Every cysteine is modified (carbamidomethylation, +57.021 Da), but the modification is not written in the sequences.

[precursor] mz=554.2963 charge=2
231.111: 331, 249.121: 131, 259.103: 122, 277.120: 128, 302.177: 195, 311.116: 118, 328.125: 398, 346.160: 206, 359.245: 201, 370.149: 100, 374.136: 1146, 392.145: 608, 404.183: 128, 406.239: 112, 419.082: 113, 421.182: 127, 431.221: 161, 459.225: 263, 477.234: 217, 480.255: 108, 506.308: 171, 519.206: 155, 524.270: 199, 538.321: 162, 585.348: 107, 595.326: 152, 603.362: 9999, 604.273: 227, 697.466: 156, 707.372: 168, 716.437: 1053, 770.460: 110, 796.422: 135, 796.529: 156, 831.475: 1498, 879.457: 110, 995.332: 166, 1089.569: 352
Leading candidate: EFDIPFIAR
Reliability: 50%
Competing matches: EFDIPFLAR, 50%
Ions assigned (first sequence): 359.25 -> y3, 506.31 -> y4, 603.36 -> y5, 716.44 -> y6, 831.48 -> y7, 277.12 -> b2, 392.15 -> b3, 374.14 -> b3-18, 249.12 -> a2

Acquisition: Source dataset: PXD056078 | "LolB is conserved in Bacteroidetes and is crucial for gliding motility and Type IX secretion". The sample was sourced from Flavobacterium johnsoniae. Enzymatic digestion was performed using trypsin. Data acquired on timsTOF Pro.